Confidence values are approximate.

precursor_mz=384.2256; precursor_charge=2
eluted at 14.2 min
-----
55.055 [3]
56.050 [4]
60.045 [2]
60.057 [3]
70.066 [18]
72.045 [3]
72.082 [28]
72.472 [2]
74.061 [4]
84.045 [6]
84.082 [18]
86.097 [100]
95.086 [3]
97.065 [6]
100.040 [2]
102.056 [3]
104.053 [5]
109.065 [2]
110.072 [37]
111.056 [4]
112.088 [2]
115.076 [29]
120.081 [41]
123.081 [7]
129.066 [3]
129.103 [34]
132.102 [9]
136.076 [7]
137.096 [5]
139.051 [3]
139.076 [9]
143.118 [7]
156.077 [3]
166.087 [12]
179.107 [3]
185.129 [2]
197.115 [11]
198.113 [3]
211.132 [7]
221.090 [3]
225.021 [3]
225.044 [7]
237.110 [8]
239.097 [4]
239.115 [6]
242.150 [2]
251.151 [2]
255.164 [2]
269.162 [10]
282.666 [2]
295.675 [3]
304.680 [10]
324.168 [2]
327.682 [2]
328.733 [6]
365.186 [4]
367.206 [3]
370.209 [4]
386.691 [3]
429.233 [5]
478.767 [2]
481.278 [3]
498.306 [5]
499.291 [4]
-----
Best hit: [Formyl]-AGLKTHL (confidence 55%)
Precursor neutral mass: 766.437 Da
Peak identities:
a1	72.045
imm(T)	74.061
imm(K-NH3)	84.082
imm(L/I)	86.097
b1	100.040
imm(H)	110.072
a2	129.066
y1	132.102
b2-H2O	139.051
a3	242.150
y2-H2O	251.151
y2	269.162
y3	370.209
b5-H2O	481.278
y4	498.306
b5	499.291

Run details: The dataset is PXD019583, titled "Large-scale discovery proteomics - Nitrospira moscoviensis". Derived from Nitrospira moscoviensis. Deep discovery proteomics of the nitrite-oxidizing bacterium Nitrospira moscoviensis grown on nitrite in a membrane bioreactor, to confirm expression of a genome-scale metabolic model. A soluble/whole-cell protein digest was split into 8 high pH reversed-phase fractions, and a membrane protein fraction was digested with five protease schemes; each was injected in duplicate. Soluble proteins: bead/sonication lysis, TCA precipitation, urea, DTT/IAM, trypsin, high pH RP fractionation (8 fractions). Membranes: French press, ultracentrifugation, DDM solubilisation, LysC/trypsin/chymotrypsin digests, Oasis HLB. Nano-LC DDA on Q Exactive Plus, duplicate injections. Sample conditions: strain: M-1; genome: NZ_CP011801.1; material: cells; medium: NOB mineral salts medium with nitrite; setting: membrane bioreactor, steady state; extract: membrane protein fraction (DDM solubilised). The proteins were cleaved with chymotrypsin.